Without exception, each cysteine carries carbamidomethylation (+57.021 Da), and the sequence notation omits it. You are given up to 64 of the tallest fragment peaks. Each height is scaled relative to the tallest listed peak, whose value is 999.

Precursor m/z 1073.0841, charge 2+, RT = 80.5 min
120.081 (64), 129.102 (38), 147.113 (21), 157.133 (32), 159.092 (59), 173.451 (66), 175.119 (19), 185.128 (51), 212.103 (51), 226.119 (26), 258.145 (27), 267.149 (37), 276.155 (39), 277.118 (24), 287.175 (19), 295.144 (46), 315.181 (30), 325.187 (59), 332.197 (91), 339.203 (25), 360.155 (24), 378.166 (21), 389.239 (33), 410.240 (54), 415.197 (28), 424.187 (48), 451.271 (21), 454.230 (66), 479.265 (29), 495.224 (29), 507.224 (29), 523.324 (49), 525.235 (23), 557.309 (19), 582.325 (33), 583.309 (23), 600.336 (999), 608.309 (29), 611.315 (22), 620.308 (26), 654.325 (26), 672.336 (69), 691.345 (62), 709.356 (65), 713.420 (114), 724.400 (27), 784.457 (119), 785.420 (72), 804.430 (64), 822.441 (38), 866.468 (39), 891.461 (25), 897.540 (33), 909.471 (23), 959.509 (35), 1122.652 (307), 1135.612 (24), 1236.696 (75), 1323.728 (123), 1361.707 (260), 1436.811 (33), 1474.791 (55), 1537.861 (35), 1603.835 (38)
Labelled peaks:
120.081: Imm-F
129.102: y1-H2O
147.113: y1
157.133: a2
185.128: b2
212.103: internal NP
226.119: internal PQ
258.145: y2-H2O
267.149: internal FF-CO
276.155: y2
277.118: internal FE
295.144: internal FF
325.187: internal IPN
332.197: b3
339.203: internal PQI
360.155: internal FET-H2O
378.166: internal FET
389.239: y3
410.240: internal PQIA
424.187: internal FFE
451.271: a4
454.230: internal PNIE
479.265: b4
523.324: internal PQIAI
525.235: internal FFET
582.325: y5-H2O
583.309: y5-NH3
600.336: y5
608.309: b5
691.345: b6-H2O
709.356: b6
713.420: y6
784.457: y7
804.430: b7-H2O
822.441: b7
891.461: b8-H2O
897.540: y8
909.471: b8
1122.652: y10
1236.696: y11
1323.728: y12
1361.707: b12
1436.811: y13
1537.861: y14
Ranked matches:
- AIFFETLSNPQIAIPNIEK [confident, 99%]
Mods: none; Molecular formula: C100H157N23O29; Monoisotopic mass: 2144.1518 Da; Mass error: +0.9 ppm; Protein match: O-succinylhomoserine sulfhydrylase (SMUL_1910, A0AA86DZT0); Residues: 145-163; Neutral mass: 2144.154 Da

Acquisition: Organisms in this study: Sulfurospirillum multivorans and Sulfurospirillum cavolei NBRC 109482. Proteomics of Sulfurospirillum multivorans and Sulfurospirillum cavolei to study fermentative hydrogen production. Cells were grown on pyruvate alone (fermentation) or pyruvate with fumarate as electron acceptor (respiration), and their proteomes were compared to identify the hydrogenase and enzymes involved in fermentation. Sample details: material: cells; extract: crude extract, short SDS gel cleanup. Protein digestion was performed with trypsin. The fragmentation method was HCD, and the measurements were made on Orbitrap Fusion.